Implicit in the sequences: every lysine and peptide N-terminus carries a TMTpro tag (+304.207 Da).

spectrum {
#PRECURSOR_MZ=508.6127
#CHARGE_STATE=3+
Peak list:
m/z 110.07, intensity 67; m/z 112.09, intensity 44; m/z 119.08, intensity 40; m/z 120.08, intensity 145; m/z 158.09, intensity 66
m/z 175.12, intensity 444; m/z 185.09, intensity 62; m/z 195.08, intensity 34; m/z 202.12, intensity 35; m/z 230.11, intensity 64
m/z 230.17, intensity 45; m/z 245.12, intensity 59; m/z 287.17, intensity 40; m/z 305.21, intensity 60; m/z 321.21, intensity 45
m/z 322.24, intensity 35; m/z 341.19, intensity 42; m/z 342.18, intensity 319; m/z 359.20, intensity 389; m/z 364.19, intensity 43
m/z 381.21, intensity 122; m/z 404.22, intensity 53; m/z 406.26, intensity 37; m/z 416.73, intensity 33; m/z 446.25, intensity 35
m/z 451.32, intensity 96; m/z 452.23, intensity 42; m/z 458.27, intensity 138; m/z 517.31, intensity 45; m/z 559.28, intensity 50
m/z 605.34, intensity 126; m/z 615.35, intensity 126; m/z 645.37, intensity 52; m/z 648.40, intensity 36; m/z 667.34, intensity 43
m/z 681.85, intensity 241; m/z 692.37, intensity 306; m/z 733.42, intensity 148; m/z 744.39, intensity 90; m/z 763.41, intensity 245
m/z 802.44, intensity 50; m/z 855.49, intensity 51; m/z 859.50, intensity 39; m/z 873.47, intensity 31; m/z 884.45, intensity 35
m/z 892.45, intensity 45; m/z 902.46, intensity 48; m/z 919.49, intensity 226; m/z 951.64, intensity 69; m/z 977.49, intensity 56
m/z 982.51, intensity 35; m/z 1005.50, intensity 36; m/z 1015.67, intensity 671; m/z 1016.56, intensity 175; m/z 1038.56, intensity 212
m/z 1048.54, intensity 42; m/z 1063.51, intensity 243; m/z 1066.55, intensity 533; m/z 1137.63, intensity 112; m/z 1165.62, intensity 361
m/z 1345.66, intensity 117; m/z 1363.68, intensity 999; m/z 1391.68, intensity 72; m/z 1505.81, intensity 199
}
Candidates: {"RGNEASFVPSR": "99%"}
Modified residues: only the fixed ones
Elemental formula: C59[13C]7H107N19[15N]2O20
Monoisotopic mass: 1522.8177 Da
Share of listed intensity explained: 54%
Source protein: Myosin-11 (Myh11, O08638)
Peak labels: 112.09 imm R-NH3, 120.08 imm F, 158.09 y1-NH3, 175.12 y1, 185.09 PS internal, 245.12 y2-NH3, 305.21 intact tag, 341.19 y3-H2O, 342.18 y3-NH3, 359.20 y3, 381.21 b4++, 416.73 b5++, 458.27 y4, 605.34 y5, 615.35 b3-NH3, 692.37 y6, 744.39 b4-NH3, 763.41 y7, 892.45 y8, 902.46 b6-NH3, 919.49 b6, 1038.56 a7, 1048.54 b7-H2O, 1063.51 y10, 1066.55 b7, 1137.63 a8, 1165.62 b8

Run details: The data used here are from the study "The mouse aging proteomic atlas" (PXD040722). Biological source: Mus musculus. Conditions of this sample: strain: C57BL/6J; genotype: wild type; mixed in run: ages 6, 15, 24 and 30 months. Enzyme: trypsin. These spectra were measured on Orbitrap Fusion Lumos.